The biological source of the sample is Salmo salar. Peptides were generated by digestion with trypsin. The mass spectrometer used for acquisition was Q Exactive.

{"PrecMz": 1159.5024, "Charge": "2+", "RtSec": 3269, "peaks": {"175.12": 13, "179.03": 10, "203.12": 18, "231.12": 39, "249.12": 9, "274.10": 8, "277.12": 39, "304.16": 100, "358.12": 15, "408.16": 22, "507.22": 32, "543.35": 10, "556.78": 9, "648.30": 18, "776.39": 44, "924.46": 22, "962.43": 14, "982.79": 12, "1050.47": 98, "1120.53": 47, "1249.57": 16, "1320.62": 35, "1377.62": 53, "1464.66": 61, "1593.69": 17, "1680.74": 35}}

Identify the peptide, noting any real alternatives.
VMFEMSESGAETQDKTQDER, probability 0.99

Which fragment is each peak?
y2 (304.16); y13 (1464.66); y12 (1377.62); y9 (1120.53); y6 (776.39); b2 (231.12); int FE (277.12); y11 (1320.62); y15 (1680.74); b4 (507.22); int MFE (408.16); y5 (648.30); a2 (203.12); y14 (1593.69); y10 (1249.57); y1 (175.12); int FE-CO (249.12)

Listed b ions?
b2 and b4.